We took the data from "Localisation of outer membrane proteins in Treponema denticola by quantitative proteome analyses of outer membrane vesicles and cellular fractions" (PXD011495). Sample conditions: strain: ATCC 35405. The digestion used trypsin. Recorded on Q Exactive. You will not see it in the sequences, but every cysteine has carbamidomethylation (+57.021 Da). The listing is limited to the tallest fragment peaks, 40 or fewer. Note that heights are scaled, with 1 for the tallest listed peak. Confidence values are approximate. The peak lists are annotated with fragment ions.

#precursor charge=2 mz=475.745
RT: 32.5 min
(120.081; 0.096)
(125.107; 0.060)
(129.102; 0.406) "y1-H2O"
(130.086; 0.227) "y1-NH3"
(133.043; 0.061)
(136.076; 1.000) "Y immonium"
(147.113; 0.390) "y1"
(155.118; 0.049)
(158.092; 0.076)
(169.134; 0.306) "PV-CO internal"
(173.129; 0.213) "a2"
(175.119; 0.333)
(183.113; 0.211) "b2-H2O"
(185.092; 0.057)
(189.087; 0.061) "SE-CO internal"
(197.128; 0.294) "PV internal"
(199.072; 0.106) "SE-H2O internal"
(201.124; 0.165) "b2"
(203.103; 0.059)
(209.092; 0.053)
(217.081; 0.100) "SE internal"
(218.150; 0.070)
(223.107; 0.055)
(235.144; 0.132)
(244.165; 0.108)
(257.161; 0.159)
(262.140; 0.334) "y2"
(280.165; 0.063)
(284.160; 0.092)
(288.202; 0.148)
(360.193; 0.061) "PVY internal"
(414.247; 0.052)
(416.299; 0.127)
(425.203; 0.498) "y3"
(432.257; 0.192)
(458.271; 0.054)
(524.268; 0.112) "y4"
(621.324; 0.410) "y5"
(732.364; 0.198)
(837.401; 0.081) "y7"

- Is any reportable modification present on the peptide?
  No modifications to list.

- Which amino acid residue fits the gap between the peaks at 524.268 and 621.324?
  Delta = 97.056; match: proline (P) (residue mass 97.053).

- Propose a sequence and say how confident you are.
  LSEPVYDK 99%

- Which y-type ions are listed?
  y1, y2, y3, y4, y5 and y7.